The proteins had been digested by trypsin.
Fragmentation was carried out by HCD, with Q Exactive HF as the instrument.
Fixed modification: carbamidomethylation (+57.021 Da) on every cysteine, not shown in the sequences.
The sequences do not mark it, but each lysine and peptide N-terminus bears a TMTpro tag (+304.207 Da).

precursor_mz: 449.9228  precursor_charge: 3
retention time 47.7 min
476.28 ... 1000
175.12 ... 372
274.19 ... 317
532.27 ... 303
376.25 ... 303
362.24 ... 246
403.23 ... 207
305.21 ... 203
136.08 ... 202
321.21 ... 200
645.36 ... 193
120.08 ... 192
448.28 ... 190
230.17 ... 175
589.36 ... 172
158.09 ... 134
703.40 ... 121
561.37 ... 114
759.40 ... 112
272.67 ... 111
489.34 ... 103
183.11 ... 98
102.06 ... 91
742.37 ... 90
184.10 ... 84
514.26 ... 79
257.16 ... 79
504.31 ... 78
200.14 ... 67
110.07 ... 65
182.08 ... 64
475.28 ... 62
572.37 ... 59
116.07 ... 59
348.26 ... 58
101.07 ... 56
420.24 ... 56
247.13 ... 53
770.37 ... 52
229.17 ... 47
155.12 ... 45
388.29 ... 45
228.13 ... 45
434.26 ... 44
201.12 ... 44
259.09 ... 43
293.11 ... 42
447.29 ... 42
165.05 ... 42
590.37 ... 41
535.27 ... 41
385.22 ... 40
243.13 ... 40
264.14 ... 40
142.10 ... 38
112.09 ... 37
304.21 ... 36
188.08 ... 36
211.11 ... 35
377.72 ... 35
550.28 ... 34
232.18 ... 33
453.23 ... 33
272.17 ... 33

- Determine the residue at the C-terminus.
  That is arginine (R).

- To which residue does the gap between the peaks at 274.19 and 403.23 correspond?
  A difference of 129.04 is observed; it matches glutamate (E), residue mass 129.04.

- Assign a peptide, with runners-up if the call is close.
  GNINIEEVR - very strong, 99%

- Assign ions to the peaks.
  102.06 = imm. E, 112.09 = imm. R-NH3, 158.09 = y1-NH3, 175.12 = y1, 200.14 = internal NI-CO, 228.13 = internal NI, 243.13 = internal IE, 257.16 = y2-NH3, 259.09 = internal EE, 274.19 = y2, 305.21 = intact tag, 362.24 = b1, 385.22 = y3-H2O, 403.23 = y3, 448.28 = a2, 476.28 = b2, 514.26 = y4-H2O, 532.27 = y4, 561.37 = a3, 589.36 = b3, 645.36 = y5, 703.40 = b4, 742.37 = y6-NH3, 759.40 = y6

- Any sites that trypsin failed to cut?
  None.

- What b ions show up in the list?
  b1, b2, b3 and b4.

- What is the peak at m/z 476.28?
  m/z 476.28, ion b2, the first 2 residues (GN), charge 1+.

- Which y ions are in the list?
  y1, y2, y3, y4, y5 and y6.